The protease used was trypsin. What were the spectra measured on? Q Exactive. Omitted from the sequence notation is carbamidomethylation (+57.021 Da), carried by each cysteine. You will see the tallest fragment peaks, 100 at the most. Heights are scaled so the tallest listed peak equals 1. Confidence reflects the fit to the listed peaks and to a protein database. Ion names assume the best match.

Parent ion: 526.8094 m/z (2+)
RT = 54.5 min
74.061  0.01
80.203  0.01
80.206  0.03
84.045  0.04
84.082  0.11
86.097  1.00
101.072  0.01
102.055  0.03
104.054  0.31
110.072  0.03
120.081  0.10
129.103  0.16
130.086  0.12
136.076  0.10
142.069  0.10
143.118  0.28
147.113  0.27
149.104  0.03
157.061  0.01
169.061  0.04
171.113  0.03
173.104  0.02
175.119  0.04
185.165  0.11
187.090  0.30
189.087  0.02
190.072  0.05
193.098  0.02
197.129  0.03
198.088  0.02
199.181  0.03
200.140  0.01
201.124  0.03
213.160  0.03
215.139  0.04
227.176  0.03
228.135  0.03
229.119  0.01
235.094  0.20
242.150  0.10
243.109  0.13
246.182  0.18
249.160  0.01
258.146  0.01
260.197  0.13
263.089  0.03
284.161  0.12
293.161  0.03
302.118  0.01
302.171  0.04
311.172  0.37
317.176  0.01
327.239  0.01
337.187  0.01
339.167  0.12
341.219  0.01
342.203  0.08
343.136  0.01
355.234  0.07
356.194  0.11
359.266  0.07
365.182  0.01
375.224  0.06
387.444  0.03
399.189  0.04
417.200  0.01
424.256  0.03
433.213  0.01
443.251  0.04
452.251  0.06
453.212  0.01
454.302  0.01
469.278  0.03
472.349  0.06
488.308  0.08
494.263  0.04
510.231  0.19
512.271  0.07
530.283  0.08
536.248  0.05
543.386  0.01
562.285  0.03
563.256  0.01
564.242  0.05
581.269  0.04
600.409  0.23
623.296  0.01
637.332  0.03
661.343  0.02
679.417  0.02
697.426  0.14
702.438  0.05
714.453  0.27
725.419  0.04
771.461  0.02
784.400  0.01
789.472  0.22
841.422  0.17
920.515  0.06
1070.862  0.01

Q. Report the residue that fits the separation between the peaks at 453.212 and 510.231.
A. It works out to 57.019, which fits glycine (G) (residue mass 57.021).

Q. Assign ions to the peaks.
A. 147.113 (y1 +K) | 246.182 (y2 +V) | 359.266 (y3 +I) | 472.349 (y4 +L) | 543.386 (y5 +A) | 600.409 (y6 +G) | 714.453 (y7 +N) | 169.061 (b2 +[Gln->pyro-Glu]-QG) | 339.167 (b4 +GI) | 453.212 (b5 +N) | 510.231 (b6 +G) | 581.269 (b7 +A) | 129.103 (y1-H2O) | 130.086 (y1-NH3) | 697.426 (y7-NH3) | 563.256 (b7-H2O) | 564.242 (b7-NH3) | 84.045 (a1) | 198.088 (a3) | 311.172 (a4) | 228.135 (internal GGI) | 242.150 (internal GAL) | 243.109 (internal NGA) | 355.234 (internal GALI) | 356.194 (internal INGA) | 84.082 (Imm-K-NH3) | 86.097 (Imm-L/I) | 101.072 (Imm-Q)

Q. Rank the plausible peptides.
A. [Gln->pyro-Glu]-QGGINGALIVK
Confidence: 0.99
Probably co-isolated: MMSTLLDIK/2 at m/z 526.28, with 260.197 (y2) | 263.089 (b2) | 375.224 (y3) | 488.308 (y4) | 702.438 (y6) | 789.472 (y7) | 920.515 (y8)